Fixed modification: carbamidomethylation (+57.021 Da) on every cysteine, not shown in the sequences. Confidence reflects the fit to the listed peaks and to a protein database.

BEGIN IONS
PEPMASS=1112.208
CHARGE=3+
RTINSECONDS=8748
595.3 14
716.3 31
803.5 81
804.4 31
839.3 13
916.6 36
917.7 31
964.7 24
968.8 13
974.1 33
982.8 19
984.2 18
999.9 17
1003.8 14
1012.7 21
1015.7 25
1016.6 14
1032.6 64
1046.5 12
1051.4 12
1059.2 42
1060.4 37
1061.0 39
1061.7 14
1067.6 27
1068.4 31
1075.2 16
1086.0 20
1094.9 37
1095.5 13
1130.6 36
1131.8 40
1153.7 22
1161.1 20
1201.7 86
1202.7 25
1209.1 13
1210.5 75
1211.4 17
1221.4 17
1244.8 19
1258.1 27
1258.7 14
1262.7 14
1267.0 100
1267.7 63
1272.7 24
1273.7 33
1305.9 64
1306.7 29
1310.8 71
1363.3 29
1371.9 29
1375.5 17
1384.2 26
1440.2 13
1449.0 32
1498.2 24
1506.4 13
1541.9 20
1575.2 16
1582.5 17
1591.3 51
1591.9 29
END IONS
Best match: NLNPDFTMGHSLGEYSSLVAADVLSFEDAVK(+8) (90%)
PTMs: a heavy SILAC label on K31 | Molecular formula: C141[13C]6H224N34[15N]2O50S | Calculated mass: 3333.5955 Da | Matched intensity: 37%
Peaks accounted for: 1267.0 b24(2+) or y24(2+), 1201.7 y11, 803.5 y7, 1210.5 b23(2+), 1061.0 y20(2+), 916.6 y8, 1130.6 y10, 1449.0 y27(2+), 804.4 y7 13C, 716.3 y6, 1371.9 y13, 1067.6 b20(2+), 1202.7 y11 13C, 1015.7 y9, 1272.7 y12, 982.8 b18(2+), 1016.6 y9 13C

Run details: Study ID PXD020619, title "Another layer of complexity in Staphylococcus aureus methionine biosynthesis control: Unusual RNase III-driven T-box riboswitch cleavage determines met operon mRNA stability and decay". The sample material stems from Staphylococcus aureus subsp. aureus str. Newman. Digestion was done with trypsin. Fragmentation type: CID. Fragment tolerance: 0.5 m/z.